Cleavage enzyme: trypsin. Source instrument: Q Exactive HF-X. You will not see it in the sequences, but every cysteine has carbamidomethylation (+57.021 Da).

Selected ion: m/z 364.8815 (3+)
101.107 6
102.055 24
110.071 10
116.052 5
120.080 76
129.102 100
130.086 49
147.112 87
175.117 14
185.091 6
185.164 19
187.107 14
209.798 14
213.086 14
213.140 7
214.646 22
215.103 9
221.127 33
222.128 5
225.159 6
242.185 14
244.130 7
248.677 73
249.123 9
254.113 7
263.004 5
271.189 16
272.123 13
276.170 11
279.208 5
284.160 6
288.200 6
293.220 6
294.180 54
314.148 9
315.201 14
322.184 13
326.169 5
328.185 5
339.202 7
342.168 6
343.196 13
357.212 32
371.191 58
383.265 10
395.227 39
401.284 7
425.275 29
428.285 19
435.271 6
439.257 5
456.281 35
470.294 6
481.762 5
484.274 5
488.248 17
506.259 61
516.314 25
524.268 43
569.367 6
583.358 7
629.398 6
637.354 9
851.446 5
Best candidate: LKDVLETFK (confident, 99%)
Modifications: none
Elemental formula: C51H85N11O15
Calculated mass: 1091.6227 Da
Bonds covered: 7 of 8
Order not shown by the fragments: L1-K2
Peak identities: {"imm. K": 101.107, "imm. E": 102.055, "imm. F": 120.080, "y1-H2O": 129.102, "y1-NH3": 130.086, "y1": 147.112, "int. DV-CO": 187.107, "int. DV": 215.103, "int. TF-CO": 221.127, "int. TF-CO isotope": 222.128, "b2-NH3": 225.159, "b2": 242.185, "int. KD": 244.130, "int. TF": 249.123, "y2-H2O": 276.170, "y2": 294.180, "int. DVL": 328.185, "b3-H2O": 339.202, "int. KDV": 343.196, "b3": 357.212, "y3": 395.227, "a4": 428.285, "b4-NH3": 439.257, "b4": 456.281, "y8-NH3^2": 481.762, "y4-H2O": 506.259, "y4": 524.268, "b5": 569.367, "y5": 637.354, "y7": 851.446}